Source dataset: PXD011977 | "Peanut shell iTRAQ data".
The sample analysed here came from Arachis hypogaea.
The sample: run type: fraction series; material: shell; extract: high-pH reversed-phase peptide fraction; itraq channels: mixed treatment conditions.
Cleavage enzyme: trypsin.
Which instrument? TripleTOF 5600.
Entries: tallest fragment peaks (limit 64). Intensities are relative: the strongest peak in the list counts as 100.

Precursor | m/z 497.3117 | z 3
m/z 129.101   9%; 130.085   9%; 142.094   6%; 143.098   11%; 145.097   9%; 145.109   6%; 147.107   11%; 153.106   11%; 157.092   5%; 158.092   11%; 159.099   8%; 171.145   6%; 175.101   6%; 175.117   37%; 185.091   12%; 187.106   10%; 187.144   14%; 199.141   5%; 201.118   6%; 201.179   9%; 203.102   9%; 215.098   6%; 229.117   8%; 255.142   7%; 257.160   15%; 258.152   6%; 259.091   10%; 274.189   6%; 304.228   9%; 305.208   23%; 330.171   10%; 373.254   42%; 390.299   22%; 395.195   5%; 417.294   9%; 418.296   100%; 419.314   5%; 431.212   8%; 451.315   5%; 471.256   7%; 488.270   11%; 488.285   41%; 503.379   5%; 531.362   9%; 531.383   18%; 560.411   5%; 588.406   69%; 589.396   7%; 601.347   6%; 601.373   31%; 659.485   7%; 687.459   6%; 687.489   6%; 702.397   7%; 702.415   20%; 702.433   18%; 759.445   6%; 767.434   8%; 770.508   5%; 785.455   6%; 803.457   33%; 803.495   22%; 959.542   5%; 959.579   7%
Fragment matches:
175.117: y1
274.189: y2
373.254: y3
488.285: y4
601.373: y5
702.415: y6
803.457: y7
959.542: y9
418.296: b1
531.383: b2
588.406: b3
687.459: b4
158.092: y1-NH3
257.160: y2-NH3
471.256: y4-NH3
785.455: y7-H2O
770.508: b5-H2O
390.299: a1
503.379: a2
560.411: a3
185.091: int. TT-H2O
203.102: int. TT
229.117: int. LD
431.212: int. TTLD
Candidates:
1) [iTRAQ8plex]-LLGVTTLDVVR - 0.99
Backbone bonds with an ion: 10 of 10 | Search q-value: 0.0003 | Neutral mass: 1488.913 Da